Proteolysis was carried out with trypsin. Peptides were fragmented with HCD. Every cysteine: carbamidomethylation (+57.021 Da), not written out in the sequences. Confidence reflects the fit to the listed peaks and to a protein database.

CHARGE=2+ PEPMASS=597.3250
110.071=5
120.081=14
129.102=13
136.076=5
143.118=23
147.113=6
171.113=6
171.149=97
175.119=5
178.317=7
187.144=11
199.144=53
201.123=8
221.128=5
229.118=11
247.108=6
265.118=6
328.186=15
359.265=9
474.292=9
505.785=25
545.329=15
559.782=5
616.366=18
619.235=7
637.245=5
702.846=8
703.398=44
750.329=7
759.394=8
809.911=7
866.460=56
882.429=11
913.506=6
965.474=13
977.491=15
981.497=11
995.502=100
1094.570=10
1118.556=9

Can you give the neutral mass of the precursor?
1192.635 Da, found by subtracting 1.00728 from the m/z and multiplying the difference by 2.

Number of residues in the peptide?
11 residues in total.

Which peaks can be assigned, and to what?
y1 = 147.113; y3 = 359.265; y4 = 474.292; y5 = 545.329; y6 = 616.366; y7 = 703.398; y8 = 866.460; y9 = 995.502; y10 = 1094.570; b2 = 199.144; b3 = 328.186; y1-H2O = 129.102; y9-H2O = 977.491; a2 = 171.149; internal VE-CO = 201.123; internal VE = 229.118; immonium Y = 136.076

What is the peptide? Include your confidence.
VVEYSAADLVK (confidence 99%)